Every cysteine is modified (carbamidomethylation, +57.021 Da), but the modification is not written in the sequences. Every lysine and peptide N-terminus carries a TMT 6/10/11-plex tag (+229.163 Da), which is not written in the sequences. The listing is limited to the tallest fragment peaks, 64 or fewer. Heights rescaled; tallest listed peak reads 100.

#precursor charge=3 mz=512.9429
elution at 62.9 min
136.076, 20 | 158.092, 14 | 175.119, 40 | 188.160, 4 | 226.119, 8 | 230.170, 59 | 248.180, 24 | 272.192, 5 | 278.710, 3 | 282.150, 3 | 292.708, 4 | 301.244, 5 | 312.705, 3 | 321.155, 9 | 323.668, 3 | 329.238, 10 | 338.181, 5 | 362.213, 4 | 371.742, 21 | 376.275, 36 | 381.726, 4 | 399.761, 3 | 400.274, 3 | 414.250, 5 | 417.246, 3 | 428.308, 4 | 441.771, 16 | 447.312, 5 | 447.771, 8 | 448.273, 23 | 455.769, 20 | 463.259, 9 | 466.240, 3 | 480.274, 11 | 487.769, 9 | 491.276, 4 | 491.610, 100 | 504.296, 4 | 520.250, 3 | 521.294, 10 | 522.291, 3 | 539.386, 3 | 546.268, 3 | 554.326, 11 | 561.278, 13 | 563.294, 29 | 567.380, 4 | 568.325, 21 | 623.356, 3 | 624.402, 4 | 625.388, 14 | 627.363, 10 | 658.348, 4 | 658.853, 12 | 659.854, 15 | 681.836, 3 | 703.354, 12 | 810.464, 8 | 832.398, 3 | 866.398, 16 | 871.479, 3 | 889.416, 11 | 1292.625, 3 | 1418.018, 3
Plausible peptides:
1) VVRGEGM(+15.99)PQYR (99%)
Modifications: oxidation on M7
Matched intensity: 50%
Protein match: DnaJ homolog subfamily A member 2 (DNAJA2, O60884)
Assignments: 491.610 -> precursor-CH4SO^3 | 230.170 -> tag ion | 175.119 -> y1 | 563.294 -> y4 | 136.076 -> imm. Y | 158.092 -> y1-NH3 | 703.354 -> y6-CH4SO | 889.416 -> y8-CH4SO | 329.238 -> b1 | 487.769 -> b7^2 | 321.155 -> y2-NH3 | 810.464 -> b6-NH3 | 301.244 -> a1 | 414.250 -> b6^2 | 338.181 -> y2 | 428.308 -> b2 | 292.708 -> b3^2 | 567.380 -> b3-NH3 | 624.402 -> b4-NH3 | 832.398 -> y7-CH4SO | 282.150 -> y4^2 | 546.268 -> y4-NH3 | 312.705 -> b4-NH3^2 | 466.240 -> y3

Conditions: Sample species: Homo sapiens. The sample: material: lung tissue; clinical group: never-smoker lung adenocarcinoma without EGFR or ALK alteration; extract: tryptic peptides, high-pH reversed-phase fraction, global proteome; fraction: 12. The protein sample was treated with trypsin for digestion. MS instrument: Q Exactive | fragmentation: HCD.